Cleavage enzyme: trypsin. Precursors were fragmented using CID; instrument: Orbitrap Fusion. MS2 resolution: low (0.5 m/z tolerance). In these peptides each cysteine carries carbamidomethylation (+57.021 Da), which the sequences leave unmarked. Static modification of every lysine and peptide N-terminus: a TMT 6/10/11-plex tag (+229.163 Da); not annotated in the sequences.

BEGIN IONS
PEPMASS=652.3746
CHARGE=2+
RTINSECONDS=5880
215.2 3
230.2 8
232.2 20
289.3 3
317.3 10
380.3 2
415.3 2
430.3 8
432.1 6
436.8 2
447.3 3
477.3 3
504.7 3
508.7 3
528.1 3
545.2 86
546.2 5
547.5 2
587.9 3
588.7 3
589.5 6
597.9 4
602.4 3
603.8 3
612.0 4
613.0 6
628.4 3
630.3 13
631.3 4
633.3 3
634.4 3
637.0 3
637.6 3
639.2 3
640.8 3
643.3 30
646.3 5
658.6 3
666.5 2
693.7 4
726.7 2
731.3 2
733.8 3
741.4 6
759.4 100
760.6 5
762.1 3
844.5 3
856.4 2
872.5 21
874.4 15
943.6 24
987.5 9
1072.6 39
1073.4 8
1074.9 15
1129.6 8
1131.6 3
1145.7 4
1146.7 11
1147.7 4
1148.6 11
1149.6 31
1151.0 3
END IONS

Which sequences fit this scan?
* SIDTILAEGR: secure, 99%

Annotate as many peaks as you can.
y7+ 759.4, y5+ or b3+ 545.2, b8+ 1072.6, precursor-H2O++ 643.3, b7+ 943.6, b6+ 872.5, y2+ 232.2, y8+ 874.4, b1+ 317.3, y9+ 987.5, b2+ 430.3, b9+ 1129.6, y4+ 432.1, y7+ M+1 760.6, b4+ 646.3, a6+ 844.5, a1+ 289.3, b4-H2O+ 628.4, y8-H2O+ 856.4

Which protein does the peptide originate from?
Large subunit ribosomal protein LP2 (PAPYR_6855, A0ABQ8UFR8), residues 123 to 132.

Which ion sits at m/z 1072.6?
m/z 1072.6: b8+, the first 8 residues (SIDTILAE), charge 1+.

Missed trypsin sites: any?
There are none.

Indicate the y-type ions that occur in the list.
y2, y4, y7, y8 and y9.